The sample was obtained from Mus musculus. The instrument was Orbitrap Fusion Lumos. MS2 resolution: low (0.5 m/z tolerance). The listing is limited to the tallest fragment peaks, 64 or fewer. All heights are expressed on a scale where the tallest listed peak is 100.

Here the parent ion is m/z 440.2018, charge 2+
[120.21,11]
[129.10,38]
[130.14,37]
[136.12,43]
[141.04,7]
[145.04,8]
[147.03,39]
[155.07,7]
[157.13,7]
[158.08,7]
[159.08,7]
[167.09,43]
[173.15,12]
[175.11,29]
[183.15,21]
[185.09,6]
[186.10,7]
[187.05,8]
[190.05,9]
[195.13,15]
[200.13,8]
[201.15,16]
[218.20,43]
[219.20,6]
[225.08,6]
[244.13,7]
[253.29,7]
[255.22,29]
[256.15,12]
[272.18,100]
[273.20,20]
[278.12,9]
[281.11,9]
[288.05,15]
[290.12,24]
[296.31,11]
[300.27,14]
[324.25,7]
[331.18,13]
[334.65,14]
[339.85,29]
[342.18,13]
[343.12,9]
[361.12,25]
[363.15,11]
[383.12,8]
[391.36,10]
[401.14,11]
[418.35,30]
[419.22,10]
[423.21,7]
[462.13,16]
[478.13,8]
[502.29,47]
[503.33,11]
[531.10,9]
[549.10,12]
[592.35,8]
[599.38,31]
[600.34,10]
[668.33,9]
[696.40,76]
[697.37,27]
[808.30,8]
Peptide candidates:
1) LS[Phospho]PTEPR | high, 99%
Modifications: phosphorylation on S2 | Elemental formula: C34H59N10O15P | Precursor error: -1.0 ppm | Protein: Secretory carrier-associated membrane protein 3 (Scamp3, O35609) | Residues: 77-83 | Precursor neutral mass: 878.389 Da | Stretches of unproven order: L1-S2
Peak annotations:
272.18,y2
502.29,y4
599.38,y5
175.11,y1
255.22,y2-NH3
183.15,b2-H3PO4
300.27,y5++
503.33,y4 isotope
401.14,y3
600.34,y5 isotope
391.36,prec-H3PO4++
668.33,y6-H3PO4
281.11,b2
253.29,a2
157.13,y1-H2O